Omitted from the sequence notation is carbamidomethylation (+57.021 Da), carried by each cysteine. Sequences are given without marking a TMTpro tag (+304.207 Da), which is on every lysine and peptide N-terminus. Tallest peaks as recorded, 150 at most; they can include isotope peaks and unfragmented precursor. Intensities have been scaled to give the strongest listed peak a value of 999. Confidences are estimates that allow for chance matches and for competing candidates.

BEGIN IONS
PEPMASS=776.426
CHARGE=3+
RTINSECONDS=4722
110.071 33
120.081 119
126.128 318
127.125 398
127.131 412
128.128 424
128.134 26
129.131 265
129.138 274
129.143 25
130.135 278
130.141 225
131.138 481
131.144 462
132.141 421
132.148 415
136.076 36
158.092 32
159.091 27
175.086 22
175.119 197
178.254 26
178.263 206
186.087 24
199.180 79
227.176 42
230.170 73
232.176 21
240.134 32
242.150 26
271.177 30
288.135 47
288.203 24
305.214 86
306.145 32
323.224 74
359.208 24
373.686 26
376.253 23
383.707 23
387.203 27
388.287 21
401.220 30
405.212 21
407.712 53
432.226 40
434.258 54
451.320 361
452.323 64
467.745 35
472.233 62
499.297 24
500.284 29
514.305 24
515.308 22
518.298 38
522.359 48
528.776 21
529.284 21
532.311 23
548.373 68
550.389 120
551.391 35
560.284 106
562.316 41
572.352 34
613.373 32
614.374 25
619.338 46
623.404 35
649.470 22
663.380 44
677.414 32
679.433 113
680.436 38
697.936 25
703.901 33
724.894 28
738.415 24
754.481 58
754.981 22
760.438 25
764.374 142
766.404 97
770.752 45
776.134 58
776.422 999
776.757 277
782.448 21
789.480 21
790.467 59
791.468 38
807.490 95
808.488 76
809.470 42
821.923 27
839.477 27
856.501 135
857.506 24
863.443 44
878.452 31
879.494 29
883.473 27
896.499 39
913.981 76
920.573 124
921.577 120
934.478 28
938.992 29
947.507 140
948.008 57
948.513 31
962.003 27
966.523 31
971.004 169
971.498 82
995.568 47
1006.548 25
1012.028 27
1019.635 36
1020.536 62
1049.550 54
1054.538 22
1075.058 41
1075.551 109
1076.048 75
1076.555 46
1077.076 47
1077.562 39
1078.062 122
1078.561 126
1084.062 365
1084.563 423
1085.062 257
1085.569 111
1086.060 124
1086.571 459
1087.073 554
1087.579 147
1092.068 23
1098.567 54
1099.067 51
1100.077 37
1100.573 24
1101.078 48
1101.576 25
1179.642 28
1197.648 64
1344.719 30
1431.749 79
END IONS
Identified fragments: 776.42 = precursor^3; 131.14 = reporter ion; 131.14 = reporter ion; 128.13 = reporter ion; 132.14 = reporter ion; 132.15 = reporter ion; 127.13 = reporter ion; 127.13 = reporter ion; 126.13 = reporter ion; 130.14 = reporter ion; 776.76 = precursor^3 isotope; 129.14 = reporter ion; 129.13 = reporter ion; 130.14 = reporter ion; 175.12 = y1; 971.00 = b14^2; 947.51 = y16^2; 856.50 = y8; 120.08 = Imm-F; 766.40 = b4; 305.21 = cleaved tag; 971.50 = b14^2 isotope; 1431.75 = y12-NH3; 913.98 = b13^2; 1020.54 = b15^2; 948.01 = y16^2 isotope; 434.26 = b1; 1077.08 = b16^2; 995.57 = y9-NH3; 619.34 = b3; 770.75 = precursor-NH3^3; 562.32 = b2; 136.08 = Imm-Y; 572.35 = y5; 158.09 = y1-NH3; 966.52 = b6; 948.51 = y16^2 2nd isotope; 1344.72 = y11-NH3; 271.18 = y2-NH3; 938.99 = y16-NH3^2; 879.49 = b5; 724.89 = y12^2; 821.92 = b11^2; 839.48 = y8-NH3; 883.47 = y15^2; 1012.03 = b15-NH3^2; 962.00 = b14-H2O^2; 159.09 = Imm-W; 128.13 = reporter ion; 129.14 = reporter ion; 857.51 = y8 isotope; 288.20 = y2; 738.42 = a4; 782.45 = y7-NH3; 405.21 = int GFLS
Ranked matches:
  EQGFLSYWRGNLANVIR 0.99
Modifications: only the fixed ones
Formula: C100[13C]7H164N28[15N]2O28
Bonds covered: 13 of 16
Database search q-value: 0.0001
Neutral mass: 2326.256 Da

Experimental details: The sample material stems from Mus musculus. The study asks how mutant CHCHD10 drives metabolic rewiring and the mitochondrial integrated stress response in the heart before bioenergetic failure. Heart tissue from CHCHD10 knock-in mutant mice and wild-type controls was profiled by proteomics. Sample conditions: material: heart. Proteolysis: trypsin. Recorded with HCD fragmentation (instrument: Orbitrap Fusion Lumos).